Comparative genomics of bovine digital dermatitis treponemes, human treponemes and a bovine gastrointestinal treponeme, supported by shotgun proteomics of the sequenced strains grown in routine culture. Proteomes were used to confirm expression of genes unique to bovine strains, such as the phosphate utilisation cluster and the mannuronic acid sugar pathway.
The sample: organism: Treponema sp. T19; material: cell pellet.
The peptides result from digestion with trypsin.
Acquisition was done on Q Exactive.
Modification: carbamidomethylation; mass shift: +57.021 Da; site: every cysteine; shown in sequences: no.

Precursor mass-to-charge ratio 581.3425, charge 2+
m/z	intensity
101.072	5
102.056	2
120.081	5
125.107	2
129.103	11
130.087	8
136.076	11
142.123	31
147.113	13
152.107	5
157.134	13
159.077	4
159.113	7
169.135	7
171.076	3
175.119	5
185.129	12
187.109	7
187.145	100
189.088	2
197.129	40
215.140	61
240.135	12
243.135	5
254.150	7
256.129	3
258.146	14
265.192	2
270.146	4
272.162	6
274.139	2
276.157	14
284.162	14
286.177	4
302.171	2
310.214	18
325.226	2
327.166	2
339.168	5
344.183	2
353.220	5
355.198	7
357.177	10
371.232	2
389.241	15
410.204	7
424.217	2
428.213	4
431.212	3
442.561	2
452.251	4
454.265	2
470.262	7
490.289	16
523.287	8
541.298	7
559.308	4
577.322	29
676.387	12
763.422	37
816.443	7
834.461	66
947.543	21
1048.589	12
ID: ITIASVSTLEK - 0.99
Modified residues: none | Molecular formula: C51H92N12O18 | Cleavages seen: 10 of 10 | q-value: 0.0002 | Observed mass: 1160.670 Da
Peak labels:
a2+ 187.145
y8+ 834.461
b2+ 215.140
b2-H2O+ 197.129
y7+ 763.422
y5+ 577.322
y9+ 947.543
b3-H2O+ 310.214
y4+ 490.289
y3+ 389.241
y2+ 276.157
y2-H2O+ 258.146
internal-STL-H2O 284.162
y1+ 147.113
internal-IA-CO 157.134
y6+ 676.387
internal-IA 185.129
y10+ 1048.589
y1-H2O+ 129.103
y1-NH3+ 130.087
y8-H2O+ 816.443
internal-SV 187.109
internal-IAS-H2O 254.150
internal-SV-CO 159.113
internal-IAS 272.162
internal-LE 243.135
internal-TIA 286.177
y5-H2O+ 559.308
internal-AS 159.077
internal-SVS-H2O 256.129
internal-STLE 431.212
internal-ST-H2O 171.076
y3-H2O+ 371.232
internal-STL 302.171
E immonium 102.056
internal-TLE 344.183
internal-SVS 274.139
internal-ST 189.088